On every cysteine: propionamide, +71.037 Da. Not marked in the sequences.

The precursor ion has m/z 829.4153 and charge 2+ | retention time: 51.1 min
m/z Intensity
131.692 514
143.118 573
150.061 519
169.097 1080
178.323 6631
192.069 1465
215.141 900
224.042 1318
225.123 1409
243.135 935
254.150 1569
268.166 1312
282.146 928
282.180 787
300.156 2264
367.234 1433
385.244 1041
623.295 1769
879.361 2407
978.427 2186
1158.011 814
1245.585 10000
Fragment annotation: y8 = 879.361, y9 +V = 978.427, y12 +PAV = 1245.585, y12²⁺ = 623.295, b2 +EL = 243.135, b3 +G = 300.156, b2-H2O = 225.123, b3-H2O = 282.146, a2 = 215.141, internal PA = 169.097, internal GIP = 268.166, internal IPA = 282.180, internal PAVV = 367.234
Hits: {"ELGIPAVVGCGDATER": "probable"}
PTMs: only the fixed ones | Elemental formula: C69H116N20O25S | Calculated monoisotopic mass: 1656.8141 Da | Bonds covered: 5 of 15 | Observed mass: 1656.816 Da | Residues whose order the peaks leave open: E1-L2, P5-V7, G9-R16

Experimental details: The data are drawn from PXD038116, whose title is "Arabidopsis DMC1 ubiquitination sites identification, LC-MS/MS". Sample conditions: organism: Arabidopsis thaliana; material: recombinant DMC1 protein purified from Escherichia coli; treatment: in vitro ubiquitination assay. Protein digestion was performed with trypsin. Analysis was carried out on Orbitrap Fusion Lumos.